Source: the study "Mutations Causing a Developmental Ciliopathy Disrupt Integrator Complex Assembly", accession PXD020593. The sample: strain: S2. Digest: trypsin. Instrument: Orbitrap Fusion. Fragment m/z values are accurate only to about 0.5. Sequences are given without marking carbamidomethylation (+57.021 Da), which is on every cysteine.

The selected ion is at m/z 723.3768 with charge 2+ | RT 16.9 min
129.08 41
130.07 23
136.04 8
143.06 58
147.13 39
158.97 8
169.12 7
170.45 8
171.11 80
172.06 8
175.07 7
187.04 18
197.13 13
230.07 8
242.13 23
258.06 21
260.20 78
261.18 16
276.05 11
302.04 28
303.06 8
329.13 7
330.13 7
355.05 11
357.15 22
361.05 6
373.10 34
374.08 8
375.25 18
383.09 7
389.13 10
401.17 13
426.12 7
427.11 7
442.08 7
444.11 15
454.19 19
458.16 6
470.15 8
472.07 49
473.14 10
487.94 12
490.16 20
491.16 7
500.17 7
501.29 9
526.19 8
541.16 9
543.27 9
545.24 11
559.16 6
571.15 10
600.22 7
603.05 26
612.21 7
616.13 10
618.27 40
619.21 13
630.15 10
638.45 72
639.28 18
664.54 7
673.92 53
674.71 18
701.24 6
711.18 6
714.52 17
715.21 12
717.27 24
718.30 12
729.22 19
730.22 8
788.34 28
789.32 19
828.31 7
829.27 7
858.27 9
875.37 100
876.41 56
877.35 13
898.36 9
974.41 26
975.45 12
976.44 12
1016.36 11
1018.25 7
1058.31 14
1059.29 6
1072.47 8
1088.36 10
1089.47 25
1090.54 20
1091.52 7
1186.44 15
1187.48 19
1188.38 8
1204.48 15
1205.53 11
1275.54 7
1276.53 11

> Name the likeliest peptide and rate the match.
VAADDVSAVKDDLK, confident

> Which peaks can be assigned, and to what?
147.13 y1 +K, 260.20 y2 +L, 375.25 y3 +D, 490.16 y4 +D, 618.27 y5 +K, 717.27 y6 +V, 788.34 y7 +A, 875.37 y8 +S, 974.41 y9 +V, 487.94 y9(2+), 1089.47 y10 +D, 545.24 y10(2+), 1204.48 y11 +D, 1275.54 y12 +A, 638.45 y12(2+), 673.92 y13(2+) +A, 171.11 b2 +VA, 357.15 b4 +AD, 472.07 b5 +D, 571.15 b6 +V, 729.22 b8 +SA, 828.31 b9 +V, 1186.44 b12 +KDD, 129.08 y1-H2O, 600.22 y5-H2O, 1072.47 y10-NH3, 1187.48 y11-NH3, 454.19 b5-H2O, 711.18 b8-H2O, 143.06 a2, 329.13 a4, 444.11 a5, 543.27 a6, 701.24 a8, 242.13 b3 or y2-H2O, 714.52 p-H2O(2+), 473.14 b5 M+1, 491.16 y4 M+1, 619.21 y5 M+1, 718.30 y6 M+1, 730.22 b8 M+1, 876.41 y8 M+1, 975.45 y9 M+1, 1090.54 y10 M+1, 1188.38 y11-NH3 M+1, 1205.53 y11 M+1

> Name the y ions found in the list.
y1, y2, y3, y4, y5, y6, y7, y8, y9, y10, y11, y12 and y13.